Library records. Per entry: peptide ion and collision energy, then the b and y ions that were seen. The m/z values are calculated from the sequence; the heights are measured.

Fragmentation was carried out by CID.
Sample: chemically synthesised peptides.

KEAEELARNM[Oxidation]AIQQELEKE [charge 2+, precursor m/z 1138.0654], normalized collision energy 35
329.182 0.003 (b3)
405.198 0.026 (y3)
458.225 0.018 (b4)
518.282 0.082 (y4)
521.270 0.003 (b9²⁺)
544.285 0.005 (y9²⁺)
587.267 0.051 (b5)
630.306 0.015 (b11²⁺)
647.325 0.077 (y5)
674.824 0.007 (y11²⁺)
700.351 0.036 (b6)
750.877 0.062 (b13²⁺)
771.388 0.062 (b7)
775.383 0.079 (y6)
788.393 0.016 (y13²⁺)
814.907 0.076 (b14²⁺)
844.935 0.016 (y14²⁺)
879.428 0.082 (b15²⁺)
903.442 0.264 (y7)
909.457 0.054 (y15²⁺)
927.489 0.178 (b8)
935.970 0.240 (b16²⁺)
1000.491 0.670 (b17²⁺)
1009.497 0.397 (y17²⁺)
1016.526 0.106 (y8)
1041.532 0.238 (b9)
1064.539 1.000 (b18²⁺)
1074.018 0.516 (y18²⁺)
1087.563 0.188 (y9)
1188.568 0.100 (b10)
1234.598 0.023 (y10)
1259.605 0.102 (b11)
1348.641 0.047 (y11)
1372.689 0.405 (b12)
1500.748 0.187 (b13)
1504.742 0.061 (y12)
1575.780 0.051 (y13)
1628.806 0.079 (b14)
1688.864 0.052 (y14)
1757.849 0.131 (b15)
1817.906 0.049 (y15)
1870.933 0.057 (b16)
1946.949 0.003 (y16)
1999.975 0.047 (b17)

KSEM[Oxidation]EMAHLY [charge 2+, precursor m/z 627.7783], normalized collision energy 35
182.081 0.005 (y1)
216.134 0.005 (b2)
295.165 0.071 (y2)
311.131 0.003 (b5²⁺)
345.177 0.018 (b3)
382.176 0.008 (y6²⁺)
412.170 0.004 (b7²⁺)
432.224 0.048 (y3)
455.694 0.005 (y7²⁺)
480.699 1.000 (b8²⁺)
492.212 0.009 (b4)
503.261 0.026 (y4)
520.215 0.003 (y8²⁺)
537.241 0.664 (b9²⁺)
621.255 0.004 (b5)
634.302 0.010 (y5)
752.295 0.025 (b6)
763.344 0.011 (y6)
823.332 0.174 (b7)
910.380 0.027 (y7)
960.391 0.189 (b8)
1039.422 0.016 (y8)
1073.475 0.004 (b9)
1126.454 0.087 (y9)

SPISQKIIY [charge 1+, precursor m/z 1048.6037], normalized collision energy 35
298.176 0.004 (b3)
385.208 0.009 (b4)
408.249 0.007 (y3)
513.267 0.068 (b5)
536.344 0.035 (y4)
641.362 0.170 (b6)
664.403 0.018 (y5)
751.435 0.062 (y6)
754.446 0.556 (b7)
864.519 0.013 (y7)
867.530 1.000 (b8)
961.572 0.004 (y8)

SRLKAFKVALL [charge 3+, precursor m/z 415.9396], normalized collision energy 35
122.574 0.001 (b2²⁺)
132.102 0.083 (y1)
243.163 0.012 (b4²⁺)
244.140 0.019 (b2)
245.186 0.034 (y2)
272.197 0.001 (y5²⁺)
278.682 0.048 (b5²⁺)
316.223 0.006 (y3)
345.731 0.009 (y6²⁺)
352.216 0.032 (b6²⁺)
357.224 0.041 (b3)
381.250 0.031 (y7²⁺)
416.264 0.003 (b7²⁺)
445.297 0.001 (y8²⁺)
465.798 0.089 (b8²⁺)
485.319 0.135 (b4)
501.316 0.248 (b9²⁺)
501.839 0.248 (y9²⁺)
543.386 0.093 (y5)
556.357 0.017 (b5)
557.858 1.000 (b10²⁺)
690.455 0.031 (y6)
703.425 0.021 (b6)
761.492 0.016 (y7)
831.520 0.008 (b7)
889.587 0.001 (y8)
930.588 0.006 (b8)
1001.625 0.001 (b9)

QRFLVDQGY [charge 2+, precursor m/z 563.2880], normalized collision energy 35
182.081 0.324 (y1)
239.103 0.251 (y2)
273.163 0.001 (b4²⁺)
285.167 0.104 (b2)
367.161 0.204 (y3)
380.211 0.028 (b6²⁺)
432.235 0.076 (b3)
444.240 0.153 (b7²⁺)
472.751 0.711 (b8²⁺)
482.188 0.850 (y4)
499.259 0.019 (y8²⁺)
545.319 0.539 (b4)
581.257 0.176 (y5)
644.388 1.000 (b5)
694.341 0.041 (y6)
759.415 0.365 (b6)
841.409 0.158 (y7)
887.473 0.323 (b7)
944.495 0.365 (b8)
997.510 0.010 (y8)

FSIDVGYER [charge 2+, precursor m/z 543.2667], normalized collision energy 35
235.108 0.246 (b2)
262.627 0.001 (y4²⁺)
304.162 0.065 (y2)
348.192 0.017 (b3)
369.674 0.013 (y6²⁺)
463.219 0.240 (b4)
467.225 0.150 (y3)
469.733 0.012 (y8²⁺)
524.246 1.000 (y4)
562.287 0.251 (b5)
619.309 0.038 (b6)
623.315 0.482 (y5)
738.342 0.802 (y6)
782.372 0.018 (b7)
851.426 0.694 (y7)
911.415 0.015 (b8)
938.458 0.128 (y8)

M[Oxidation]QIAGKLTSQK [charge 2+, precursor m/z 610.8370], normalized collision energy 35
275.171 0.022 (y2)
276.101 0.231 (b2)
323.173 0.004 (b6²⁺)
362.203 0.113 (y3)
381.229 0.001 (y7²⁺)
389.185 0.455 (b3)
416.748 0.014 (y8²⁺)
430.239 0.010 (b8²⁺)
460.222 0.136 (b4)
463.251 0.186 (y4)
473.290 0.114 (y9²⁺)
473.755 0.114 (b9²⁺)
517.244 0.034 (b5)
537.319 0.059 (y10²⁺)
537.784 0.059 (b10²⁺)
576.335 0.211 (y5)
645.339 0.040 (b6)
704.430 0.100 (y6)
758.423 0.096 (b7)
761.452 0.458 (y7)
832.489 1.000 (y8)
859.471 0.086 (b8)
945.573 0.537 (y9)
946.503 0.287 (b9)
1073.631 0.028 (y10)
1074.561 0.103 (b10)

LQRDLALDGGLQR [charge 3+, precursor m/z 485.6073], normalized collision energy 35
175.119 0.040 (y1)
199.629 0.001 (b3²⁺)
237.145 0.006 (y4²⁺)
242.150 0.046 (b2)
257.143 0.007 (b4²⁺)
265.656 0.035 (y5²⁺)
303.178 0.134 (y2)
313.685 0.057 (b5²⁺)
323.169 0.166 (y6²⁺)
349.203 0.249 (b6²⁺)
379.711 0.402 (y7²⁺)
398.251 0.038 (b3)
405.745 0.350 (b7²⁺)
415.230 0.035 (y8²⁺)
416.262 0.106 (y3)
463.259 1.000 (b8²⁺)
471.772 0.007 (y9²⁺)
473.283 0.260 (y4)
491.769 0.004 (b9²⁺)
513.278 0.034 (b4)
520.280 0.087 (b10²⁺)
530.305 0.638 (y5)
576.822 0.104 (b11²⁺)
607.336 0.077 (y11²⁺)
626.362 0.073 (b5)
640.852 0.062 (b12²⁺)
645.331 0.824 (y6)
671.365 0.023 (y12²⁺)
697.399 0.529 (b6)
758.416 0.148 (y7)
810.483 0.142 (b7)
829.453 0.013 (y8)
925.510 0.015 (b8)
982.532 0.003 (b9)
1039.553 0.008 (b10)